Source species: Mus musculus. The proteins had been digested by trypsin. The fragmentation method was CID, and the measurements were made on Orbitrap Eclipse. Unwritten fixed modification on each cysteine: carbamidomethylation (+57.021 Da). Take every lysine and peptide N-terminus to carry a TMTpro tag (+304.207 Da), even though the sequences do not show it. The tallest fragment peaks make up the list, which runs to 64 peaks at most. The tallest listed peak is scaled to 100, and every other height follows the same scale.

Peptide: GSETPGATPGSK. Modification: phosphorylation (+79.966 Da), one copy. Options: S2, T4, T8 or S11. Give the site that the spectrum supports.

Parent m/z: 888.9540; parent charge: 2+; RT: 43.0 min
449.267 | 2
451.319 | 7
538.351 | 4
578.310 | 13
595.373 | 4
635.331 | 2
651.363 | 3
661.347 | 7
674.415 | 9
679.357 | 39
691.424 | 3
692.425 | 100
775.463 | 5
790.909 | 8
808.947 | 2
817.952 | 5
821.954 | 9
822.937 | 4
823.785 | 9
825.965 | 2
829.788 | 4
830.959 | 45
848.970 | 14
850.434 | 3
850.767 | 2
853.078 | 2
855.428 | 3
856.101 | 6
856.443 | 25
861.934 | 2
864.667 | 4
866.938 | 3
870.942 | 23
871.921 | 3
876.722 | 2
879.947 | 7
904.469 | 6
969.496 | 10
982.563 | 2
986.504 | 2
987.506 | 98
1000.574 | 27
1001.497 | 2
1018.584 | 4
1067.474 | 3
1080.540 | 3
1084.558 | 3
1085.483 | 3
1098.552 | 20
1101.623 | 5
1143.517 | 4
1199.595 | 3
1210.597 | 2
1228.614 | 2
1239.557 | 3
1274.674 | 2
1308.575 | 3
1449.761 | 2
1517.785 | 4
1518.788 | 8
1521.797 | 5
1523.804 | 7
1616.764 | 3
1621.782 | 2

The answer is T8, corresponding to GSETPGAT[Phospho]PGSK. Modification at T8 explains y2 at 538.351, y3 at 595.373 and y4 at 692.425; modification at S11 does not. The observation of b4 at 679.357, b7 at 904.469 and y8 at 1098.552 is consistent with T8 and inconsistent with T4. Looking at b3 at 578.310, b4 at 679.357 and y8 at 1098.552, the match is with T8, not with S2.

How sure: 99%
Assignments: y1 451.319, y2 538.351, y3 595.373, y4 692.425, y7 1001.497, y8 1098.552, y9 1199.595, b2 449.267, b3 578.310, b4 679.357, b7 904.469, b8 1085.483, b10 1239.557, y4-H2O 674.415, y5-H3PO4 775.463, y5-H2O 855.428, y8-H3PO4 1000.574, y8-H2O 1080.540, y9-H3PO4 1101.623, b4-H2O 661.347, b8-H3PO4 987.506, b8-H2O 1067.474, b9-H3PO4 1084.558, b11-H3PO4 1228.614, b11-H2O 1308.575, a4 651.363, precursor-H2O²⁺ 879.947